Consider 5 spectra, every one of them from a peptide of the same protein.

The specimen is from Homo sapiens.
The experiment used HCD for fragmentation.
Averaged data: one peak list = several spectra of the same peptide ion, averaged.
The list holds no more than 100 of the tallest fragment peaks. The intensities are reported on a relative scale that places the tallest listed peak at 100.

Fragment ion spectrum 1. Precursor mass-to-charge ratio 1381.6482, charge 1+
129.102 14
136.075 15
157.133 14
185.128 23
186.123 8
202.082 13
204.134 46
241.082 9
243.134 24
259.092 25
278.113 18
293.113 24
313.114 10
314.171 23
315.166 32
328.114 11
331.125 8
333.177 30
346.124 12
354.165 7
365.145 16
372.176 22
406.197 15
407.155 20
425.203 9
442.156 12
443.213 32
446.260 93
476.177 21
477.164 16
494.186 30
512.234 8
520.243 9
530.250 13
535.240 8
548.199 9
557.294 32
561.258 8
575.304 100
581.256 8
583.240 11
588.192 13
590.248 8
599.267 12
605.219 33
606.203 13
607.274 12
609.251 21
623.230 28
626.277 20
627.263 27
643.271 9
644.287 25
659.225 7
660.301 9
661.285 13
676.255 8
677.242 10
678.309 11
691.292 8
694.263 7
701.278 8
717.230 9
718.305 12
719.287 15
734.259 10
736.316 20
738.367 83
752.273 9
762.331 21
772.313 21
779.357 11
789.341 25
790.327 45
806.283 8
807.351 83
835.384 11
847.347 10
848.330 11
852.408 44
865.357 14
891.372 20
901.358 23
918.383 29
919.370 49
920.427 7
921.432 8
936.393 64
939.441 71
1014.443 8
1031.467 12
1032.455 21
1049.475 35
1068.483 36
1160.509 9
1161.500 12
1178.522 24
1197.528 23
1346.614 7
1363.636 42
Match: ALEESNYELEGK (prob. 0.99)
Annotation: 129.102 (y1-H2O), 136.075 (Y immonium), 157.133 (a2), 185.128 (b2), 186.123 (y2-H2O), 202.082 (internal SN), 204.134 (y2), 241.082 (internal EE-H2O), 243.134 (internal LE), 259.092 (internal EE), 278.113 (internal NY), 293.113 (internal YE), 313.114 (internal ESN-H2O), 314.171 (b3), 315.166 (y3-H2O), 328.114 (internal EES-H2O), 331.125 (internal ESN), 333.177 (y3), 346.124 (internal EES), 354.165 (internal LEE-H2O), 365.145 (internal SNY), 372.176 (internal LEE), 406.197 (internal YEL), 407.155 (internal NYE), 443.213 (b4), 446.260 (y4), 494.186 (internal ESNY), 520.243 (internal NYEL), 530.250 (b5), 535.240 (internal YELE), 575.304 (y5), 626.277 (b6-H2O), 627.263 (b6-NH3), 644.287 (b6), 738.367 (y6), 779.357 (a7), 789.341 (b7-H2O), 790.327 (b7-NH3), 807.351 (b7), 835.384 (y7-NH3), 852.408 (y7), 918.383 (b8-H2O), 919.370 (b8-NH3), 921.432 (y8-H2O), 936.393 (b8), 939.441 (y8), 1031.467 (b9-H2O), 1032.455 (b9-NH3), 1049.475 (b9), 1068.483 (y9), 1160.509 (b10-H2O), 1161.500 (b10-NH3), 1178.522 (b10), 1197.528 (y10), 1363.636 (p-H2O)

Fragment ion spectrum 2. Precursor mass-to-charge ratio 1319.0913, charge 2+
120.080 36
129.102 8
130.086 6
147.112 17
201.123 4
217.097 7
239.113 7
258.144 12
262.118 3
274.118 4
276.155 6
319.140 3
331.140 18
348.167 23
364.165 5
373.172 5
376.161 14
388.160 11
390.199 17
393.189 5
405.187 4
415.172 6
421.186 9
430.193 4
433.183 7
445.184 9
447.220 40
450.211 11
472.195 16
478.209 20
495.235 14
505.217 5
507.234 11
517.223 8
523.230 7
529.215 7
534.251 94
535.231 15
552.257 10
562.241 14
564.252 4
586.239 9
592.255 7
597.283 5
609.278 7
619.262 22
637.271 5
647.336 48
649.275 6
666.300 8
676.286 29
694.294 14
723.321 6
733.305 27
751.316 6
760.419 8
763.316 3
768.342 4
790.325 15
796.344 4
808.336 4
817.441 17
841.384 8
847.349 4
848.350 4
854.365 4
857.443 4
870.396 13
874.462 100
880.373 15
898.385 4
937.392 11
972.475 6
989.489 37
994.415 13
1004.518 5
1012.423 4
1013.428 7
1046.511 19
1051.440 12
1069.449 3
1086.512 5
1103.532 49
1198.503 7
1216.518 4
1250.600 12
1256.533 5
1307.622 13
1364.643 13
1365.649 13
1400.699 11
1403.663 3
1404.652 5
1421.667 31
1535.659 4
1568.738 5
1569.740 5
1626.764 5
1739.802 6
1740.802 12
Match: FGGGGFGGGGFGGGFGGGFGGDGGLLSGNEK (prob. 0.98)
Annotation: 120.080 (F immonium), 129.102 (y1-H2O), 130.086 (y1-NH3), 147.112 (y1), 201.123 (internal LS), 258.144 (y2-H2O), 262.118 (b3), 276.155 (y2), 319.140 (b4), 348.167 (a5), 373.172 (y3-NH3), 376.161 (b5), 390.199 (y3), 430.193 (y4-NH3), 447.220 (y4), 495.235 (a6), 505.217 (b6-H2O), 517.223 (y5-NH3), 523.230 (b6), 534.251 (y5), 562.241 (b7-H2O), 609.278 (a8), 619.262 (b8-H2O), 637.271 (b8), 647.336 (y6), 666.300 (a9), 676.286 (b9-H2O), 694.294 (b9), 723.321 (a10), 733.305 (b10-H2O), 751.316 (b10), 760.419 (y7), 817.441 (y8), 857.443 (y9-NH3), 870.396 (y20(2+)), 874.462 (y9), 880.373 (b11-H2O), 898.385 (b11), 937.392 (b12-H2O), 989.489 (y10), 994.415 (b13-H2O), 1012.423 (b13), 1046.511 (y11), 1051.440 (b14-H2O), 1069.449 (b14), 1086.512 (y12-NH3), 1103.532 (y12), 1198.503 (b15-H2O), 1216.518 (b15), 1250.600 (y13), 1307.622 (y14), 1364.643 (y15), 1365.649 (y15 13C), 1403.663 (y16-H2O), 1404.652 (y16-H2O 13C), 1421.667 (y16), 1568.738 (y17), 1569.740 (y17 13C), 1739.802 (y20), 1740.802 (y20 13C)

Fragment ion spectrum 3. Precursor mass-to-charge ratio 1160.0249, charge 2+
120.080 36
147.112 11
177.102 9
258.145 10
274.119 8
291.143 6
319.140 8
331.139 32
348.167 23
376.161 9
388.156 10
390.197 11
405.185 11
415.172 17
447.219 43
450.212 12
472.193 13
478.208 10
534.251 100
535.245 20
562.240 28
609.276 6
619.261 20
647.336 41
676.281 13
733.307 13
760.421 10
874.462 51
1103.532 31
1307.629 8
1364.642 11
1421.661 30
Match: GFGGGGFGGGFGGGFGGDGGLLSGNEK (prob. 0.99)
Annotation: 120.080 (F immonium), 147.112 (y1), 177.102 (a2), 258.145 (y2-H2O), 291.143 (a4), 319.140 (b4), 348.167 (a5), 376.161 (b5), 390.197 (y3), 415.172 (b6-H2O), 447.219 (y4), 534.251 (y5), 562.240 (b7-H2O), 619.261 (b8-H2O), 647.336 (y6), 676.281 (b9-H2O), 733.307 (b10-H2O), 760.421 (y7), 874.462 (y9), 1103.532 (y12), 1307.629 (y14), 1364.642 (y15), 1421.661 (y16)

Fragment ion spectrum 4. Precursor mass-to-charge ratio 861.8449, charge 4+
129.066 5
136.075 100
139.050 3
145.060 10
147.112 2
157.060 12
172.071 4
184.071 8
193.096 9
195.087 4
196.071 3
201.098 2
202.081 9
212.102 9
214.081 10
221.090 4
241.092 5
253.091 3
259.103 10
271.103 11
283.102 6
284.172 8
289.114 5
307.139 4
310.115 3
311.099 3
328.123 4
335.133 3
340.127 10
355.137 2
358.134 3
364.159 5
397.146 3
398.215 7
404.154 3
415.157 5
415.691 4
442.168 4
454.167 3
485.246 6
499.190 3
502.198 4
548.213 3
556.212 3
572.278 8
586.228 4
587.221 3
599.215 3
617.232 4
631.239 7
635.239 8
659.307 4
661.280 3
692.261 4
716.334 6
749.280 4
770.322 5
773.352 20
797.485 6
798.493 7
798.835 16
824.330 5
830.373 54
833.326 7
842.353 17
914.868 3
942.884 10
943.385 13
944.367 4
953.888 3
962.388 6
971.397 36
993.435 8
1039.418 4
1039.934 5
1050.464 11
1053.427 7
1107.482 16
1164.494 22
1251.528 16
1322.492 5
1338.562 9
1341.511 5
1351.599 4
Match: GGSSSGGYGGGSSGGGGGGYGGGSSGGGSSSGGGYGGGSSSGGHK (prob. 0.99)
Annotation: 136.075 (Y immonium), 145.060 (internal GS), 147.112 (y1), 172.071 (internal GGG), 184.071 (b3-H2O), 193.096 (internal GY-CO), 195.087 (internal GH), 202.081 (b3), 221.090 (internal GY), 259.103 (internal GGGS), 271.103 (b4-H2O), 284.172 (y2), 289.114 (b4), 335.133 (internal GGYG), 358.134 (b5-H2O), 398.215 (y4), 415.157 (b6-H2O), 415.691 (y10(2+)), 485.246 (y5), 572.278 (y6), 635.239 (b8-H2O), 659.307 (y7), 661.280 (y16-NH3(2+)), 692.261 (b9-H2O), 716.334 (y8), 749.280 (b10-H2O), 770.322 (y19(2+)), 773.352 (y9), 798.835 (y20(2+)), 830.373 (y10), 833.326 (y43(4+)), 842.353 (y21(2+)), 942.884 (y24(2+)), 943.385 (y24(2+) 13C), 962.388 (y25-H2O(2+)), 971.397 (y25(2+)), 993.435 (y11), 1050.464 (y12), 1107.482 (y13), 1164.494 (y14), 1251.528 (y15), 1322.492 (b19-H2O), 1338.562 (y16)

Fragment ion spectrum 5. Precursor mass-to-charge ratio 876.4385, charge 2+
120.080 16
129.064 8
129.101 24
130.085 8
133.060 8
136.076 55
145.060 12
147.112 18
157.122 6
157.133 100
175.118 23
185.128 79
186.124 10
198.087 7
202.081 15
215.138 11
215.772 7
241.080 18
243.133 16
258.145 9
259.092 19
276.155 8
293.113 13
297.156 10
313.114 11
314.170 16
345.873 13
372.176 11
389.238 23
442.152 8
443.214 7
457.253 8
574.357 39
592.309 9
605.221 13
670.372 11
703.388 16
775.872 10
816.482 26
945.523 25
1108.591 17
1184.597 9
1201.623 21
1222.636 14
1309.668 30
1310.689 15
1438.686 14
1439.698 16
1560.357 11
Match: ALEESNYELEGKIKE (prob. 0.99)
Annotation: 136.076 (Y immonium), 157.133 (a2), 185.128 (b2), 186.124 (internal GK), 202.081 (internal SN), 215.138 (internal LE-CO), 241.080 (internal EE-H2O), 243.133 (internal LE), 258.145 (y2-H2O), 259.092 (internal EE), 276.155 (y2), 293.113 (internal YE), 314.170 (b3), 372.176 (internal LEE), 389.238 (y3), 443.214 (b4), 574.357 (y5), 703.388 (y6), 775.872 (y13-NH3(2+)), 816.482 (y7), 945.523 (y8), 1108.591 (y9), 1222.636 (y10), 1309.668 (y11), 1310.689 (y11 13C), 1438.686 (y12), 1439.698 (y12 13C)

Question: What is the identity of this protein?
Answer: Keratin, type I cytoskeletal 10 (KRT10, P13645).

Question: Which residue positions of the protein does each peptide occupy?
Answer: FGGGGFGGGGFGGGFGGGFGGDGGLLSGNEK (117-147), GFGGGGFGGGFGGGFGGDGGLLSGNEK (121-147), ALEESNYELEGK (166-177), ALEESNYELEGKIKE (166-180), GGSSSGGYGGGSSGGGGGGYGGGSSGGGSSSGGGYGGGSSSGGHK (523-567).

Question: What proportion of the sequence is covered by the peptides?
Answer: Out of 584 residues, 91; that is 16%.